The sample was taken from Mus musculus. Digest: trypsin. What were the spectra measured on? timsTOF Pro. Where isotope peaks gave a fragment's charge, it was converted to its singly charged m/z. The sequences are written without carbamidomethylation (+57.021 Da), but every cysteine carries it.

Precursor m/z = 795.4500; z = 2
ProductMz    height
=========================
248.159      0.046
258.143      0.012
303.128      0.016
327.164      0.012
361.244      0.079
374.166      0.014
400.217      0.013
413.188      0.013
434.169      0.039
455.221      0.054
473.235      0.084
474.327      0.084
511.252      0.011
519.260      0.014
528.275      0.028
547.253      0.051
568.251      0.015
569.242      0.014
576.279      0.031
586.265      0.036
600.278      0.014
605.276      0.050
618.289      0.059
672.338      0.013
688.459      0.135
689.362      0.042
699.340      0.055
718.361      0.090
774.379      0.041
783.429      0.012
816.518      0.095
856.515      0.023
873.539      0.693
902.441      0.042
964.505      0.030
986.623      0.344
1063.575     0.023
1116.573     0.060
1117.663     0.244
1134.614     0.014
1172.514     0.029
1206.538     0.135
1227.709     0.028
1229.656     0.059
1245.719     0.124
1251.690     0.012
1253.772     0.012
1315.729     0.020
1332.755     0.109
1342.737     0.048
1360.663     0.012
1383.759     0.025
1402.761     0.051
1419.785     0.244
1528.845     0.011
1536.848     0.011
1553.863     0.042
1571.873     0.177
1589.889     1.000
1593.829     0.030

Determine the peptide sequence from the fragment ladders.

The neutral mass is 1588.885 Da for the 2+ precursor at m/z 795.4500.

y series, reading in from the C-terminus, initial value water plus a proton (19.018):
y2 248.159: +229.141 = possibly K + T
y3 361.244: +113.085 = L/I
y4 474.327: +113.083 = L/I
y ion 688.459: +214.132 = possibly L/I + T
y ion 816.518: +128.059 = Q
y ion 873.539: +57.021 = G
y ion 986.623: +113.084 = L/I
y ion 1117.663: +131.040 = M
y ion 1245.719: +128.056 = Q
y ion 1332.755: +87.036 = S
y ion 1419.785: +87.030 = S
Going from the last y ion to the whole peptide (MH+): 170.11 = possibly A + V, or G + L/I

Starting from a proton (1.007), the b series reads from the N-terminus:
b ion 258.143: +257.136 = possibly A + W, or E + K, or R + T
b ion 473.235: +215.092 = possibly N + T, or Q + S
b ion 774.379: +301.144 = a gap that this step does not resolve
b ion 902.441: +128.062 = Q
b ion 1116.573: +214.132 = possibly L/I + T
b ion 1229.656: +113.083 = L/I
b ion 1342.737: +113.081 = L/I
Difference between MH+ less water and the last b ion: 229.15 = possibly K + T

These steps get as far as [170.11 Da]SSQMLGQ[214.132 Da]LL[229.141 Da], leaving the gaps open. Leu and Ile weigh the same, so both are written L.

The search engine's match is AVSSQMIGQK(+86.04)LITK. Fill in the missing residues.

- AV: calculated 170.106, observed 170.11
- K(+86.04): calculated 214.132, observed 214.132
- TK: calculated 229.143, observed 229.141
Whole peptide: calculated 1588.886 Da, measured 1588.885.

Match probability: 0.90
Labelled peaks:
m/z 1589.889: precursor
m/z 873.539: y7
m/z 986.623: y8
m/z 1117.663: y9
m/z 1419.785: y12
m/z 688.459: y5
m/z 1245.719: y10
m/z 1332.755: y11
m/z 816.518: y6
m/z 473.235: b5
m/z 474.327: y4
m/z 361.244: y3
m/z 1116.573: b10
m/z 1229.656: b11
m/z 455.221: b5-H2O
m/z 1402.761: y12-NH3
m/z 1342.737: b12
m/z 248.159: y2
m/z 902.441: b9
m/z 774.379: b8
m/z 434.169: internal SSQM
m/z 586.265: b6-H2O
m/z 1227.709: y10-H2O
m/z 856.515: y7-NH3
m/z 1315.729: y11-NH3
m/z 303.128: internal SSQ
m/z 400.217: internal GQK(+86.04)
m/z 327.164: b4-H2O
m/z 258.143: b3